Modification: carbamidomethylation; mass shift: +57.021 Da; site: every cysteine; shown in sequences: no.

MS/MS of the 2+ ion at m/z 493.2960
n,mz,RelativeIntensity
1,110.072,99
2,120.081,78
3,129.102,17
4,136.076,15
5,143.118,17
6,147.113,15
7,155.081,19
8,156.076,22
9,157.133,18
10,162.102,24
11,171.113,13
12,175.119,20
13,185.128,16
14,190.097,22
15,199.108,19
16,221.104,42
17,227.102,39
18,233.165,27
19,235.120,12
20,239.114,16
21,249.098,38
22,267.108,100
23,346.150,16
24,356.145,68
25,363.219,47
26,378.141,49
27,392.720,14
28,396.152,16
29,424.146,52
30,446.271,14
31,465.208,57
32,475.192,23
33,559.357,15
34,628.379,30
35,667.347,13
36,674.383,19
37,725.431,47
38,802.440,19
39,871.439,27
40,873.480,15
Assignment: IFPGLSPVR
Confidence in the match: 0.90
Mods: none
Mass error: +1.8 ppm
Explained intensity: 20%
From protein: F-actin-uncapping protein LRRC16A (CARMIL1, Q5VZK9)
Position in protein: 117-125
Taxon: Homo sapiens
Residues the ladder does not order: I1-F2, G4-V8
Labelled peaks: immonium F 120.081 | y7 725.431 | y7++ 363.219 | y6 628.379 | a2 233.165 | y1 175.119

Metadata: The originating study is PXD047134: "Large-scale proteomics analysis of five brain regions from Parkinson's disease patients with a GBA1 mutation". The specimen is from Homo sapiens. Sample details: material: brain tissue; clinical group: idiopathic Parkinson's disease. Protease for the digest: trypsin. MS2 spectra: HCD, acquired on Q Exactive HF.